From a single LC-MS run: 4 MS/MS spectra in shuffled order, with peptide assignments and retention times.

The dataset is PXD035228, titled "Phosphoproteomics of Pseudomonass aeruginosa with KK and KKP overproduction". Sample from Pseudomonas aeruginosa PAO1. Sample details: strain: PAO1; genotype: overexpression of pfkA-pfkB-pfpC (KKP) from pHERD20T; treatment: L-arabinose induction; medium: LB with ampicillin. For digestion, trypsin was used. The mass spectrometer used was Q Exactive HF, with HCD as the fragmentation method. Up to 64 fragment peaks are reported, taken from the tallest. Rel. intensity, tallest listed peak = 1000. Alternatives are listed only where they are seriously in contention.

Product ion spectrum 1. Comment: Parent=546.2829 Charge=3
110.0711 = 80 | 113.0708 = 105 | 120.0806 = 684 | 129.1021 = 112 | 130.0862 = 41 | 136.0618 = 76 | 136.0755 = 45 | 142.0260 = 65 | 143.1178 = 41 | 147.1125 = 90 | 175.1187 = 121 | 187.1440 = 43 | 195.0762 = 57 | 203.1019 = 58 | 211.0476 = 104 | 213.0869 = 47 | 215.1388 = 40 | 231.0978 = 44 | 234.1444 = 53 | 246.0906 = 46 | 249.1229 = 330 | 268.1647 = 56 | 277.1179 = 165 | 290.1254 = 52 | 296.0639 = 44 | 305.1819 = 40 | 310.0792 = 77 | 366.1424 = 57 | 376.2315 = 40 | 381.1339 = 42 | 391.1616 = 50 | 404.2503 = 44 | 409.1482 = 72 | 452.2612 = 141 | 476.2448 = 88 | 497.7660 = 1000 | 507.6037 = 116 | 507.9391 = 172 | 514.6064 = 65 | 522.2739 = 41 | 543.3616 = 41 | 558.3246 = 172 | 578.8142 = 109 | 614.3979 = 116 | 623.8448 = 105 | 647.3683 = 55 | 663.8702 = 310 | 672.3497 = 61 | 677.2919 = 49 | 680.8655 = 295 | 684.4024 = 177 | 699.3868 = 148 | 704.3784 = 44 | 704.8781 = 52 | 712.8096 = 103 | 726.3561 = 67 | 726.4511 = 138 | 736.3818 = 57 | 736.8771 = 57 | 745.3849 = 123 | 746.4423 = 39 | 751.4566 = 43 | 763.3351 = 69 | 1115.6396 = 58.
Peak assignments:
ion	m/z
y1 +K	147.1125
y2 +S	234.1444
y3 +A	305.1819
y4 +V	404.2503
y6 +KD	647.3683
y7 +V	746.4423
y11	1115.6396
y11^2	558.3246
y12^2 +M	623.8448
y13^2 +N	680.8655
y14^2 +E	745.3849
b2 +FE	277.1179
b3 +N	391.1616
y1-H2O	129.1021
y1-NH3	130.0862
y13-NH3^2	672.3497
y14-H2O^2	736.3818
a2	249.1229
immonium F	120.0806
y14-H2O^2 M+1	736.8771
Potential peptides: {"FENMGAQLVKDVASK": "99%"}
Retention time: 68.8 min

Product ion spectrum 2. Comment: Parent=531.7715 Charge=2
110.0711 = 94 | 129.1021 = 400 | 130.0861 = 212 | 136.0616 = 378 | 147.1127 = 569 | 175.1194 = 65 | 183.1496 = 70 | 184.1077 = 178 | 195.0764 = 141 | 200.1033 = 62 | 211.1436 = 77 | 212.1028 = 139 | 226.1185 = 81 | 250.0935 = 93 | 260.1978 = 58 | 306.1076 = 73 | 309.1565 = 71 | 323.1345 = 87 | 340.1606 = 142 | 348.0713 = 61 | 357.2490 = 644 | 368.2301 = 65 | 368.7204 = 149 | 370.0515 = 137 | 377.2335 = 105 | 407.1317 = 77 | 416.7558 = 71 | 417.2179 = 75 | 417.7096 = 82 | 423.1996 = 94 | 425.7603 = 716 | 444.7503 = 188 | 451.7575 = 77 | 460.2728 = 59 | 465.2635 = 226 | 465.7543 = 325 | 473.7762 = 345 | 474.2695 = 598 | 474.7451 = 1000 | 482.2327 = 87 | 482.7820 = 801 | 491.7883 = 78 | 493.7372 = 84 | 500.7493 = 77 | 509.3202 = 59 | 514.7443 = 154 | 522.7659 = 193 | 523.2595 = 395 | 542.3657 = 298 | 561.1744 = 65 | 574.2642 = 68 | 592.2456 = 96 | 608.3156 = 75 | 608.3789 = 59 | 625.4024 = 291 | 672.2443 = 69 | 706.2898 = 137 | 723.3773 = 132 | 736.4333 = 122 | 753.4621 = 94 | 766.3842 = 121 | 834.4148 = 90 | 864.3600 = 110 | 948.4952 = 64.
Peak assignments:
ion	m/z
y1 +K	147.1127
y2 +I	260.1978
y3 +P	357.2490
y5 +GK	542.3657
y6 +T(+79.97)	723.3773
y8 +PQ	948.4952
y8^2	474.7451
b2 +NP	212.1028
b3 +Q	340.1606
b6 +T(+79.97)GK	706.2898
y1-H2O	129.1021
y1-NH3	130.0861
y6-H3PO4	625.4024
y7-H3PO4	753.4621
y7-NH3	834.4148
y7-H3PO4^2	377.2335
y7-H2O^2	417.2179
y7-NH3^2	417.7096
y8-H3PO4^2	425.7603
b2-NH3	195.0764
b3-NH3	323.1345
b4-H3PO4	423.1996
b5-NH3	561.1744
b6-H3PO4	608.3156
a2	184.1077
precursor-H3PO4^2	482.7820
precursor-H2O^2	522.7659
precursor-NH3^2	523.2595
int PI-CO	183.1496
int PI	211.1436
int PQ	226.1185
int PQT(+79.97)	407.1317
int PQT(+79.97)GK	592.2456
Potential peptides: {"NPQT(+79.97)GKPIK": "99%"}
Retention time: 10.8 min

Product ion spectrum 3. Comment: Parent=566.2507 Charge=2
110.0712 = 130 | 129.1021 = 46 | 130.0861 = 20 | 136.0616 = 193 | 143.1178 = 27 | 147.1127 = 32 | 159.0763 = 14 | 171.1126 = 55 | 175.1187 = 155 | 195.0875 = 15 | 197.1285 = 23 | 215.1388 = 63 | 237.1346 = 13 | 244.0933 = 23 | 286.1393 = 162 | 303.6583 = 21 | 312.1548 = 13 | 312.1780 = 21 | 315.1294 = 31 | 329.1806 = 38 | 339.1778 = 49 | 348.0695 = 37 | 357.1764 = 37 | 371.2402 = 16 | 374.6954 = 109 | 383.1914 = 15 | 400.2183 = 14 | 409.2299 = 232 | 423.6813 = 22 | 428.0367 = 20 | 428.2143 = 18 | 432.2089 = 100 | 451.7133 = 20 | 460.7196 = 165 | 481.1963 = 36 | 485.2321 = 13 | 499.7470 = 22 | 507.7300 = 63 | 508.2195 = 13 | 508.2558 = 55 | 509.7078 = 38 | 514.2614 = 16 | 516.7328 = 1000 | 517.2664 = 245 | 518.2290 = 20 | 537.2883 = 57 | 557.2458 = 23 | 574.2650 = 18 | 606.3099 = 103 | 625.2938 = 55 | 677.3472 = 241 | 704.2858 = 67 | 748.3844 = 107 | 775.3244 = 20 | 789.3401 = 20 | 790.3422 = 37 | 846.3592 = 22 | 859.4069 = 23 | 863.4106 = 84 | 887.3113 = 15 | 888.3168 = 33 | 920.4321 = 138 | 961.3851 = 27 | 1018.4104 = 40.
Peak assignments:
ion	m/z
y1 +R	175.1187
y2 +H	312.1780
y3 +P	409.2299
y4 +Q	537.2883
y5 +S(+79.97)	704.2858
y6 +A	775.3244
y7 +A	846.3592
y7^2	423.6813
y8 +D	961.3851
y8^2	481.1963
y9 +G	1018.4104
y9^2	509.7078
b2 +LG	171.1126
b3 +D	286.1393
b4 +A	357.1764
b5 +A	428.2143
y5-H3PO4	606.3099
y5-H3PO4^2	303.6583
y6-H3PO4	677.3472
y6-H3PO4^2	339.1778
y7-H3PO4	748.3844
y7-H3PO4^2	374.6954
y8-H3PO4	863.4106
y8-H3PO4^2	432.2089
y9-H3PO4	920.4321
y9-H3PO4^2	460.7196
b7-H3PO4	625.2938
b9-H3PO4	859.4069
a2	143.1178
a4	329.1806
a5	400.2183
precursor-H3PO4^2	517.2664
precursor-H2O^2	557.2458
int GDA	244.0933
int GDAA	315.1294
immonium H	110.0712
Potential peptides: {"LGDAAS(+79.97)QPHR": "99%"}
Retention time: 11.7 min

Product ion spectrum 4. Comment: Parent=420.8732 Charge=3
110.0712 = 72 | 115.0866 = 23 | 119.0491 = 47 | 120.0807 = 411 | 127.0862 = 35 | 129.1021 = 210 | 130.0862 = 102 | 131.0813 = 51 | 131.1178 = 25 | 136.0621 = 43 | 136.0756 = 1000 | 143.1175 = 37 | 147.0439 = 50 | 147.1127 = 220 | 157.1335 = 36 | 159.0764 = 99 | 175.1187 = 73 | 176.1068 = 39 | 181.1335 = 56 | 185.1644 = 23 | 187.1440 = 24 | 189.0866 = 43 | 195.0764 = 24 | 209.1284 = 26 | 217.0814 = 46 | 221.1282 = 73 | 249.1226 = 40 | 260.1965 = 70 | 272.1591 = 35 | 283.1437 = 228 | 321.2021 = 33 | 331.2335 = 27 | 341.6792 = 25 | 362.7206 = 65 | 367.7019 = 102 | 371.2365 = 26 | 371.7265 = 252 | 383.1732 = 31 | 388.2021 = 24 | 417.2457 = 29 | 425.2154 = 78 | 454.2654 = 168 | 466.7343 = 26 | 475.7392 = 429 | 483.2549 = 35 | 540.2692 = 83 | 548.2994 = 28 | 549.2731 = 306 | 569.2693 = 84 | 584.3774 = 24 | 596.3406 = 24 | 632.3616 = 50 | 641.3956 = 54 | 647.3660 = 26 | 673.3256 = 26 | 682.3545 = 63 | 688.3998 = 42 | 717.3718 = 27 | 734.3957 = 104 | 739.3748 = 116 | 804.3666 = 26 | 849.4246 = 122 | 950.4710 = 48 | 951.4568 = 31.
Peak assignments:
ion	m/z
y1 +K	147.1127
y4 +RNM	548.2994
y5 +V	647.3660
y6 +S	734.3957
y6^2	367.7019
y7 +D	849.4246
y7^2	425.2154
y8 +T	950.4710
y8^2	475.7392
y9^2 +F	549.2731
y1-H2O	129.1021
y1-NH3	130.0862
y6-NH3	717.3718
y8-H2O^2	466.7343
y9-H2O^2	540.2692
a2	283.1437
int TD-CO	189.0866
int TD	217.0814
int FT-CO	221.1282
int FT	249.1226
immonium F	120.0807
immonium Y	136.0756
Potential peptides: {"YFTDSVRNMK": "99%"}
Retention time: 36.7 min